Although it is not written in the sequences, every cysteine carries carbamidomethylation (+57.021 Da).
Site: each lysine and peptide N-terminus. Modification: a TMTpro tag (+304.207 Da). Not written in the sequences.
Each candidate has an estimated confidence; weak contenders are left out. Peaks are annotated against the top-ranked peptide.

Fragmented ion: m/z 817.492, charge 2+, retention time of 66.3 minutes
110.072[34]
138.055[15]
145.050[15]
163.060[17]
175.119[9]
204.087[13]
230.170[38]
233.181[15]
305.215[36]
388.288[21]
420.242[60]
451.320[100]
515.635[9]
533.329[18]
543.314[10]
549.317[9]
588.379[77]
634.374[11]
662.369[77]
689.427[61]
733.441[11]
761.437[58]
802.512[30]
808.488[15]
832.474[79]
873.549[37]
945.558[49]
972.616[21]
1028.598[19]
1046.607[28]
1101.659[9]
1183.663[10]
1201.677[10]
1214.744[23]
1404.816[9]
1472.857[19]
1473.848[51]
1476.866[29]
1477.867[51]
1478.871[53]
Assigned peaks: 451.320 (y1 +K), 588.379 (y2 +H), 689.427 (y3 +T), 802.512 (y4 +L), 873.549 (y5 +A), 972.616 (y6 +V), 1101.659 (y7 +E), 1214.744 (y8 +L), 420.242 (b1 +D), 533.329 (b2 +L), 662.369 (b3 +E), 761.437 (b4 +V), 832.474 (b5 +A), 945.558 (b6 +L), 1046.607 (b7 +T), 1183.663 (b8 +H), 1028.598 (b7-H2O), 634.374 (a3), 733.441 (a4), 808.488 (prec-H2O²⁺), 110.072 (immonium H), 305.215 (whole tag)
Top candidate: DLEVALTHK
Estimated probability: 0.99
Calculated mass: 1632.9696 Da | Matched intensity: 69% | Cleavages seen: 8 of 8 | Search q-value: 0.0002 | Protein's organism: Homo sapiens | Measured neutral mass: 1632.969 Da | Stretches of unproven order: none

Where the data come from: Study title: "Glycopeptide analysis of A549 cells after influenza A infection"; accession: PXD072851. The sample: organism: Homo sapiens; influenza A virus; strain: A549; material: cells; fraction: F14. Digestion: trypsin. These are HCD spectra.